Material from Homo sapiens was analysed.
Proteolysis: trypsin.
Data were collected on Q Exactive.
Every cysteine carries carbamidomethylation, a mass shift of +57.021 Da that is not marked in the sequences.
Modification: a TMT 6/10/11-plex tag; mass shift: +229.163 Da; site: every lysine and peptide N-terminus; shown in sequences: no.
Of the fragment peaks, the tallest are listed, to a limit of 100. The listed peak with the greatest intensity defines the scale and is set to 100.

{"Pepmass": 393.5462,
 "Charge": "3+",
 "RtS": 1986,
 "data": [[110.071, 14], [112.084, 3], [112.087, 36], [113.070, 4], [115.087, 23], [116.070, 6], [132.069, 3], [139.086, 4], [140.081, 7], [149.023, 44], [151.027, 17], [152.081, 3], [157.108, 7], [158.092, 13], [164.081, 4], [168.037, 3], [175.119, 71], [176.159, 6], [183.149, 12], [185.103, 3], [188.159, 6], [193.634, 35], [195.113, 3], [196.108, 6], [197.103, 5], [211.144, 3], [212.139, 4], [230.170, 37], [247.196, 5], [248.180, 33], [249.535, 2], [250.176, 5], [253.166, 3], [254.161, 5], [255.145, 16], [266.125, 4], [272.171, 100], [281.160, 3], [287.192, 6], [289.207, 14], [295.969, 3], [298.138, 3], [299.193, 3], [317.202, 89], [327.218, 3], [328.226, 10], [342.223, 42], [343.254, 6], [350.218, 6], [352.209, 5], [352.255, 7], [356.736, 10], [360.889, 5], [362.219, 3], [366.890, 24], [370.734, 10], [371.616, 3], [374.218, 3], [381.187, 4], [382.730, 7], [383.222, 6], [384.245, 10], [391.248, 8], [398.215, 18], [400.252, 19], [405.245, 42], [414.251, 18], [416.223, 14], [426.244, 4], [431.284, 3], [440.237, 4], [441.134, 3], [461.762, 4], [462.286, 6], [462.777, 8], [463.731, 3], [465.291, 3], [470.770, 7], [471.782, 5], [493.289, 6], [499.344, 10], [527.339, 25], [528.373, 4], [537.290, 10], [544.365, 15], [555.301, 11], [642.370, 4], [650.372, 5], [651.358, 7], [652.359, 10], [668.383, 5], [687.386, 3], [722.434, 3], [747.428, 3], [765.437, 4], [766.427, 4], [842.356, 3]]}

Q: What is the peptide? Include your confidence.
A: SPIRGS(+79.97)PR (very high)

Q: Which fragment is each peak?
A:
imm R-17: 112.087
y1-18: 157.108
y1-17: 158.092
y1: 175.119
internal-PI-28: 183.149
internal-PI: 211.144
whole tag: 230.170
y2-18: 254.161
y2-17: 255.145
y2: 272.171
a1: 289.207
b1: 317.202
b4^2: 342.223
precursor-98^3: 360.889
b5-17^2: 362.219
b5^2: 370.734
y7-98^2: 382.730
y4-98: 398.215
b6-98^2: 405.245
b2: 414.251
a3: 499.344
b3: 527.339

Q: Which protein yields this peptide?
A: Nuclear receptor coactivator 5 (NCOA5, Q9HCD5), residues 29 to 36.